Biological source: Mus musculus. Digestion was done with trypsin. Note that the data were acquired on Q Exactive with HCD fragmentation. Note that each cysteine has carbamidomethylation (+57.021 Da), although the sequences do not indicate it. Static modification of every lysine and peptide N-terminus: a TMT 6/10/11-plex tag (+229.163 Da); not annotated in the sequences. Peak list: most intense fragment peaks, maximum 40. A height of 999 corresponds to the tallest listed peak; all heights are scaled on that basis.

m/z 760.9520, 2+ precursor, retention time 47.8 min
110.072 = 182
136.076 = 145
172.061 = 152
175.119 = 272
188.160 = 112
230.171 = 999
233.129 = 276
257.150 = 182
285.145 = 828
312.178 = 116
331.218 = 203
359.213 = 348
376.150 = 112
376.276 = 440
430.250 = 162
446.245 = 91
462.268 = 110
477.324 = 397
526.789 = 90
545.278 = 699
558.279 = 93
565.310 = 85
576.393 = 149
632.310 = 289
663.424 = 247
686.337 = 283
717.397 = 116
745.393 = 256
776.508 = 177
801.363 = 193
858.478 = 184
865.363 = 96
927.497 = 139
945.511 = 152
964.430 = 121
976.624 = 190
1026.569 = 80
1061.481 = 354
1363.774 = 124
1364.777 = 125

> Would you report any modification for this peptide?
Modifications to report: none.

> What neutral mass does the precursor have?
In daltons, 1519.889, from (m/z − 1.00728) × 2.

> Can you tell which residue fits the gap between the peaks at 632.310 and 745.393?
The difference is 113.083, which corresponds to leucine or isoleucine (L/I), residue mass 113.084.

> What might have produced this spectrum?
1. EADSLLSVTK (99%)

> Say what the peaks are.
mz,ion
230.171,whole tag
331.218,a1
359.213,b1
376.276,y1
430.250,b2
477.324,y2
545.278,b3
576.393,y3
632.310,b4
663.424,y4
717.397,a5
745.393,b5
776.508,y5
858.478,b6
927.497,b7-H2O
945.511,b7
976.624,y7
1026.569,b8-H2O

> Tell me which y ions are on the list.
y1, y2, y3, y4, y5 and y7.

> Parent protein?
Melanoregulin (Mreg, Q6NVG5), residues 120 to 129.